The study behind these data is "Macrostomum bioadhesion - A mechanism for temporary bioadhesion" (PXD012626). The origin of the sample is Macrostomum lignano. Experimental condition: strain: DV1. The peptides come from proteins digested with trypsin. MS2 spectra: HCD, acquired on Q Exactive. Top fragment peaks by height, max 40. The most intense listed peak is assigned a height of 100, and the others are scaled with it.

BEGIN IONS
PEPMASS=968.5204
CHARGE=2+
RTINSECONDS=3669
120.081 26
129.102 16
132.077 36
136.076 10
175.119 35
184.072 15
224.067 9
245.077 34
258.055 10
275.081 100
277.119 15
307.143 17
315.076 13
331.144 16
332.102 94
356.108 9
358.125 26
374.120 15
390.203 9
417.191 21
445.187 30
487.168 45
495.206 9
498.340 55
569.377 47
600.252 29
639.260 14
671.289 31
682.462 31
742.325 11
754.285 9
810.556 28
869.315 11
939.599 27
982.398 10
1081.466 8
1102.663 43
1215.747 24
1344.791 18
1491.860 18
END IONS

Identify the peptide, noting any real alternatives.
NC(cam)GLFELYEKLAPIIR - 99%

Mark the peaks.
imm. F = 120.081 | imm. Y = 136.076 | y1+ = 175.119 | b2-NH3+ = 258.055 | b2+ = 275.081 | int. FE = 277.119 | b3-NH3+ = 315.076 | int. C(cam)GL = 331.144 | b3+ = 332.102 | int. LFE = 390.203 | a4+ = 417.191 | b4+ = 445.187 | y4+ = 498.340 | y5+ = 569.377 | y6+ = 682.462 | y7+ = 810.556 | y8+ = 939.599 | y9+ = 1102.663 | y10+ = 1215.747 | y11+ = 1344.791 | y12+ = 1491.860

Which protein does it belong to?
VWFD domain-containing protein (A0A1I8H5S9), residues 939 to 954 (shared; other genes: 3).

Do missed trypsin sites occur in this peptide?
1; cleavage was missed after K10.

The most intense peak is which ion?
m/z 275.081 corresponds to b2+, i.e. the first 2 residues (NC), charge 1+.